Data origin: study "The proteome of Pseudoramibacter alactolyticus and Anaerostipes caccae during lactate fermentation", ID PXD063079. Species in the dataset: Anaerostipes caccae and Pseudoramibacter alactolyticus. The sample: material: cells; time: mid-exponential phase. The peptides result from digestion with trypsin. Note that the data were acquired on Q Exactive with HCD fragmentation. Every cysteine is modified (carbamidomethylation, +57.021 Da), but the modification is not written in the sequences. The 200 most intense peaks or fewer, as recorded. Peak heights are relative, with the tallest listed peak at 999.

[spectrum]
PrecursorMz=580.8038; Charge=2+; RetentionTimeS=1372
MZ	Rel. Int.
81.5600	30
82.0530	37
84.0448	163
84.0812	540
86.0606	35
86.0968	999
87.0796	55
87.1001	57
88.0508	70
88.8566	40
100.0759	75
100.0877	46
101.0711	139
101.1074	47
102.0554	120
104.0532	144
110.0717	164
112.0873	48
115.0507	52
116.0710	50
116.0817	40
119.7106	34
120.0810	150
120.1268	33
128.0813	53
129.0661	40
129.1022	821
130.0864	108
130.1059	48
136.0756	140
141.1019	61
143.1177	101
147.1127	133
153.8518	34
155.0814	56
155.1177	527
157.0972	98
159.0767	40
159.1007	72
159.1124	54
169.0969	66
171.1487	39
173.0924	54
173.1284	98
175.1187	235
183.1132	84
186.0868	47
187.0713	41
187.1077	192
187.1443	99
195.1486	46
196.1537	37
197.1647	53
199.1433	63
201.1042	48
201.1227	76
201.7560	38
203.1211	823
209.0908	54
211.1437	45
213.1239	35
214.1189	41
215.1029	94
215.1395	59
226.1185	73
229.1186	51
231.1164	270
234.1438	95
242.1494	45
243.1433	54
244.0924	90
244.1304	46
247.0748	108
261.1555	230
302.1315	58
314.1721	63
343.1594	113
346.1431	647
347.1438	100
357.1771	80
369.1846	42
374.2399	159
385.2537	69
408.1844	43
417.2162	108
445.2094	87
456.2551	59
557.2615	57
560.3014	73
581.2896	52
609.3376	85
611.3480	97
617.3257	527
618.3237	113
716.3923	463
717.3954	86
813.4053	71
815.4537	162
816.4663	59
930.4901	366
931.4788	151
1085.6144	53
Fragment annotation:
147.1127 y1
261.1555 y2
374.2399 y3
560.3014 y5
617.3257 y6
716.3923 y7
815.4537 y8
930.4901 y9
231.1164 b2
346.1431 b3
445.2094 b4
129.1022 y1-H2O
130.0864 y1-NH3
243.1433 y2-H2O
244.1304 y2-NH3
203.1211 a2
417.2162 a4
115.0507 GG internal
157.0972 VG internal
159.0767 GE-CO internal
171.1487 VV-CO internal
187.0713 GE internal
187.1077 DV-CO internal
199.1433 VV internal
214.1189 VGG internal
215.1029 DV internal
244.0924 GGE internal
247.0748 MD internal
314.1721 DVV internal
343.1594 VGGE internal
357.1771 EIN internal
84.0448 immonium E-H2O
84.0812 immonium K-NH3
86.0968 immonium L/I
101.1074 immonium K
102.0554 immonium E
104.0532 immonium M
87.1001 immonium L/I+i
130.1059 y1-H2O+i
347.1438 b3+i
618.3237 y6+i
717.3954 y7+i
Potential peptides:
- VMDVVGGEINK	0.99
Elemental formula: C49H85N13O17S
Mass error: +2.0 ppm
Matched intensity: 66%
Cleavages seen: 8 of 10